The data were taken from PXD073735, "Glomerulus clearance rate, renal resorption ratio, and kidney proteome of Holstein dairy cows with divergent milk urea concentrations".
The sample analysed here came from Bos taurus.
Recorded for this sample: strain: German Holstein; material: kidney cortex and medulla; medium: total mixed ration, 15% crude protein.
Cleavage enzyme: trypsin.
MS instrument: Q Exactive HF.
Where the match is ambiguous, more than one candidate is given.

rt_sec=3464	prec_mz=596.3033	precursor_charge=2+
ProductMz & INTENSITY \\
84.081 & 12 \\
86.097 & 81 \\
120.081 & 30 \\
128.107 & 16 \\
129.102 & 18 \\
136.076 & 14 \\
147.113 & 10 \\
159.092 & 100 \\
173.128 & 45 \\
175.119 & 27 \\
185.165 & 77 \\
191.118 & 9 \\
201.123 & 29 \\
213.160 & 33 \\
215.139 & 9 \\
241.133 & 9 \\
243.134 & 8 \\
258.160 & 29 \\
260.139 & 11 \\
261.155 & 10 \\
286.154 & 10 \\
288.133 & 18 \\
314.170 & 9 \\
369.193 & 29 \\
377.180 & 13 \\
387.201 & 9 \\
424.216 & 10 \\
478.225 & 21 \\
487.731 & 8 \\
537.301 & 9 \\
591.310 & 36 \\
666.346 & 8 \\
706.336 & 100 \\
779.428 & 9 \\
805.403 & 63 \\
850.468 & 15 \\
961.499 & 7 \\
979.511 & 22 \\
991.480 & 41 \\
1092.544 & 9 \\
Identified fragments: y1 +R at 175.119 | y3 +SD at 377.180 | y4 +T at 478.225 | y5 +L at 591.310 | y6 +D at 706.336 | y7 +V at 805.403 | y8 +W at 991.480 | b2 +VT at 201.123 | b3 +W at 387.201 | y8-NH3++ at 487.731 | b3-H2O at 369.193 | a2 at 173.128 | int(LT) at 215.139 | int(WV-CO) at 258.160 | int(TW-CO) at 260.139 | int(WV) at 286.154 | int(TW) at 288.133 | immonium L/I at 86.097 | immonium W at 159.092
Likeliest peptide: VTWVDLTSDR
Assignment confidence: 99%
Also possible: nothing close
Calculated mass: 1190.5932 Da
Mass error: -0.9 ppm
Protein match: Thioredoxin reductase 2, mitochondrial (TXNRD2, Q9N2I8)
Residues: 281-290
Taxon: Bos taurus
Neutral mass: 1190.592 Da
Stretches of unproven order: V1-T2, S8-D9